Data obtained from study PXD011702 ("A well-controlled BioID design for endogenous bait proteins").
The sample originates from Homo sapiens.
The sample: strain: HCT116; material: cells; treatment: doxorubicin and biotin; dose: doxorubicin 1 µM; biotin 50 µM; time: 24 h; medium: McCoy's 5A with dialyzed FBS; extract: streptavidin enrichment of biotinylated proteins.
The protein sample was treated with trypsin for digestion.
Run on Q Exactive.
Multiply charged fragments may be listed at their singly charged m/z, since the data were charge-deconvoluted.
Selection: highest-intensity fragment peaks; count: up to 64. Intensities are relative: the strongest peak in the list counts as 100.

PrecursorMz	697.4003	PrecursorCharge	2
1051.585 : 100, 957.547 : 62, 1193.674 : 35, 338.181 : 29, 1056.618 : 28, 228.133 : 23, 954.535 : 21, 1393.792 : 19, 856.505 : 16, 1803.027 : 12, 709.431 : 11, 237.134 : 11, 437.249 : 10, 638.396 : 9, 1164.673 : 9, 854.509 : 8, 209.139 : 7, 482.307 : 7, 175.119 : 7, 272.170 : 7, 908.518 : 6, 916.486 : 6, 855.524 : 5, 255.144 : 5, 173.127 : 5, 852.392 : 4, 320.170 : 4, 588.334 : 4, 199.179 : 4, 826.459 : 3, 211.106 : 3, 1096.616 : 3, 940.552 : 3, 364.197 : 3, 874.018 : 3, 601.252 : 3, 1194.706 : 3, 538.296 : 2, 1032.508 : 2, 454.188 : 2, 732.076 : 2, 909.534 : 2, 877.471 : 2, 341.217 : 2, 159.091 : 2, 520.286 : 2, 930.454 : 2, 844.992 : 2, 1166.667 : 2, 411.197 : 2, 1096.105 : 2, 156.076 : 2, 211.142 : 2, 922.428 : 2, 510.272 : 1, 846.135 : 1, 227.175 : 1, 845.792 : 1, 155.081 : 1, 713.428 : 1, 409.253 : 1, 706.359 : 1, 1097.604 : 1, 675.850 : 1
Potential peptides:
1) TVHVTFAGVPIPR, high
Formula: C65H104N18O16; Calculated monoisotopic mass: 1392.7878 Da; Intensity explained: 57%; Backbone bonds with an ion: 9 of 12; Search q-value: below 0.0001; Organism: Homo sapiens
Identified fragments: 173.127: a2, 175.119: y1, 209.139: int VH-CO, 211.142: int PI, 228.133: int AGV, 237.134: int VH, 255.144: y2-NH3, 272.170: y2, 320.170: b3-H2O, 338.181: b3, 409.253: a4, 437.249: b4, 482.307: y4, 520.286: b5-H2O, 538.296: b5, 588.334: y11-H2O++, 638.396: y6, 709.431: y7, 856.505: y8, 957.547: y9, 1056.618: y10, 1193.674: y11, 1393.792: precursor